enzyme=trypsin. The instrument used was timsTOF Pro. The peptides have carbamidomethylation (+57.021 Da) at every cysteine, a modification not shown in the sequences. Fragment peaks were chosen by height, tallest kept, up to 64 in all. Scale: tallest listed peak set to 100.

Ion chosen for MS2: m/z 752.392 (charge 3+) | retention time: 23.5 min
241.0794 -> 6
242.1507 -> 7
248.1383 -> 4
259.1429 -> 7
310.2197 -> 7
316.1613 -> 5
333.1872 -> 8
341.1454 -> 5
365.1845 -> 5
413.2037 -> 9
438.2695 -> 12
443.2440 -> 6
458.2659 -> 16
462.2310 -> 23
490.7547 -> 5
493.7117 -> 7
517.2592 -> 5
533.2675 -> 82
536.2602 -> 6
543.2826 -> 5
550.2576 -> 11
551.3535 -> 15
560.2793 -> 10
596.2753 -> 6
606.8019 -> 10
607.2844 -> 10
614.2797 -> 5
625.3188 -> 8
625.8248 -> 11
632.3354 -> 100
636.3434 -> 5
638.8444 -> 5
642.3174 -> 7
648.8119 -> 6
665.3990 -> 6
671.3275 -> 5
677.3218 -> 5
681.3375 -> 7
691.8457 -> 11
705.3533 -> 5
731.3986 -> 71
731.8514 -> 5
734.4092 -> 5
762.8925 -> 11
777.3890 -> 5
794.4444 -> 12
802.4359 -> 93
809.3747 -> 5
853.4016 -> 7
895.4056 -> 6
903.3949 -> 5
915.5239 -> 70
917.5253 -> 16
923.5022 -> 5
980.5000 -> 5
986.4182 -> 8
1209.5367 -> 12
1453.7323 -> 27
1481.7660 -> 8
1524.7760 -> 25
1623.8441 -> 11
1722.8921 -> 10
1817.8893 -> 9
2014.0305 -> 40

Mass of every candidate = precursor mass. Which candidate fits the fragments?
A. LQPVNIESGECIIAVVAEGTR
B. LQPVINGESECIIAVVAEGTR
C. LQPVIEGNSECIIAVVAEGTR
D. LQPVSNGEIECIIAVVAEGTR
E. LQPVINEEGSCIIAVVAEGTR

Candidate E.

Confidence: confident, 99%
Matched peaks: 242.1507 -> b2+; 259.1429 -> y2-NH3+; 316.1613 -> y3-NH3+; 333.1872 -> y3+; 438.2695 -> b4+; 458.2659 -> y9++; 462.2310 -> y4+; 533.2675 -> y5+; 551.3535 -> b5+; 632.3354 -> y6+; 665.3990 -> b6+; 731.3986 -> y7+; 794.4444 -> b7+; 802.4359 -> y8+; 915.5239 -> y9+; 980.5000 -> b9+; 1209.5367 -> b11-H2O+; 1453.7323 -> b13+; 1524.7760 -> b14+; 1623.8441 -> b15+; 1722.8921 -> b16+; 1817.8893 -> y17+; 2014.0305 -> y19+